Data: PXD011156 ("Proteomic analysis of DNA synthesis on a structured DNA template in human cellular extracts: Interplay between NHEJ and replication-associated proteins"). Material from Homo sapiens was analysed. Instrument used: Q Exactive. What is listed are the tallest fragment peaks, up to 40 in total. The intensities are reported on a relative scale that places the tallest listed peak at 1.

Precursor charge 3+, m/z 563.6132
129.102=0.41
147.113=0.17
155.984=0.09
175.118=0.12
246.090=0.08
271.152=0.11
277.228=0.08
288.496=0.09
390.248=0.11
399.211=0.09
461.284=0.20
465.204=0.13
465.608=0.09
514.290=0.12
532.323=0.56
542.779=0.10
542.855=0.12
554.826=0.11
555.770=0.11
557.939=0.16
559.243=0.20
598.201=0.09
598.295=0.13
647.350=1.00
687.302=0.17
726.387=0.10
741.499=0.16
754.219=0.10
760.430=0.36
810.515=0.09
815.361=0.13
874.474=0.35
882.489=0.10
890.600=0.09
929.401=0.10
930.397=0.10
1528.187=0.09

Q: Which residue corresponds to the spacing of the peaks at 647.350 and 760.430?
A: Gap 113.080: leucine or isoleucine (L/I), residue mass 113.084.

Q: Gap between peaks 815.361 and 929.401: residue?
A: That is a gap of 114.040, so it matches asparagine (N) (residue mass 114.043).

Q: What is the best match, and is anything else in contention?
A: NRQC[+57.0215]QQNLDAASKR (99%)

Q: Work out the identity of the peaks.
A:
ion	m/z
y1+	175.118
y3+	390.248
y4+	461.284
y5+	532.323
y6+	647.350
y7+	760.430
y8+	874.474
b2+	271.152
b3+	399.211
b4+	559.243
b5+	687.302
b6+	815.361
b7+	929.401
b7++	465.204
prec-NH3+++	557.939
b7+ isotope	930.397

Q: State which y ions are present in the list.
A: y1, y3, y4, y5, y6, y7 and y8.

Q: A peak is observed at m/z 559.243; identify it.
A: mz=559.243; ion=b4+; description=the first 4 residues (NRQC), charge 1+

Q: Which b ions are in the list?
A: b2, b3, b4, b5, b6 and b7.